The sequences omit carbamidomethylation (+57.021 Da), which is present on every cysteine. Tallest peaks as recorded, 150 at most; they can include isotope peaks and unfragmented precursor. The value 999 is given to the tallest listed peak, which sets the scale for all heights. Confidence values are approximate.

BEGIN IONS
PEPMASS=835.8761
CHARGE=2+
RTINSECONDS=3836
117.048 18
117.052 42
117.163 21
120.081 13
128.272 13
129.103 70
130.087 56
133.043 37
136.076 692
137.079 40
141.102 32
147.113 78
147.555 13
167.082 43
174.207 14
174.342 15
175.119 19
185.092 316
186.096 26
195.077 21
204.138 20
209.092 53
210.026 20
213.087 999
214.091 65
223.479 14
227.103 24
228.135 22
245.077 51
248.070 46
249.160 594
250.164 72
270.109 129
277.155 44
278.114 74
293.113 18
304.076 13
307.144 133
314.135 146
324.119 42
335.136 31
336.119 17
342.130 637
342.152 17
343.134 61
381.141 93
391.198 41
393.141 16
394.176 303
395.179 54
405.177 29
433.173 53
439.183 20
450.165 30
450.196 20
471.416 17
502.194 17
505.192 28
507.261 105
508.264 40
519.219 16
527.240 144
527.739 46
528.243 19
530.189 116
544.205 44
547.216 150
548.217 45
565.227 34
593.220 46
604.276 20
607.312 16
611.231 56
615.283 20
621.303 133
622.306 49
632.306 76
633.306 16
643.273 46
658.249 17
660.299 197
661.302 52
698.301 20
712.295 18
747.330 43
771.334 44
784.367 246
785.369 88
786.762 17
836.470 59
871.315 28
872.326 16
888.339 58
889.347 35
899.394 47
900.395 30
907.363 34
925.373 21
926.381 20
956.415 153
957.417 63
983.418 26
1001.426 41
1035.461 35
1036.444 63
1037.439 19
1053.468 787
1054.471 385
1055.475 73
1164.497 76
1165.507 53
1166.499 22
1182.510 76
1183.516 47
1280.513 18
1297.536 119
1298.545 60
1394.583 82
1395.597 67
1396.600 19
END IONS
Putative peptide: YVPEEPGDYNISCK
Assignment confidence: 99%
Also possible: nothing close
Modifications: only the fixed ones; Error: +4.9 ppm; Specificity: one end was not made by the enzyme; Order not fixed by the main ion series: Y1-E4
Matched peaks:
- 129.103: y1-H2O+
- 130.087: y1-NH3+
- 133.043: C(cam) immonium
- 136.076: Y immonium
- 137.079: Y immonium iso1
- 147.113: y1+
- 270.109: int PGD
- 307.144: y2+
- 336.119: int GDY
- 391.198: int YNI
- 393.141: int DYN
- 394.176: y3+
- 395.179: y3+ iso1
- 433.173: int PGDY
- 450.165: int GDYN
- 450.196: y7++
- 507.261: y4+
- 508.264: y4+ iso1
- 527.240: y9++
- 527.739: y9++ iso1
- 528.243: y9++ iso2
- 547.216: int PGDYN
- 548.217: int PGDYN iso1
- 604.276: y5-NH3+
- 621.303: y5+
- 622.306: y5+ iso1
- 660.299: int PGDYNI
- 661.302: int PGDYNI iso1
- 784.367: y6+
- 785.369: y6+ iso1
- 899.394: y7+
- 900.395: y7+ iso1
- 956.415: y8+
- 957.417: y8+ iso1
- 1035.461: y9-H2O+
- 1036.444: y9-NH3+
- 1037.439: y9-NH3+ iso1
- 1053.468: y9+
- 1054.471: y9+ iso1
- 1055.475: y9+ iso2
- 1182.510: y10+
- 1183.516: y10+ iso1

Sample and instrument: Cleavage enzyme: trypsin. How were the spectra acquired? On Q Exactive, using HCD.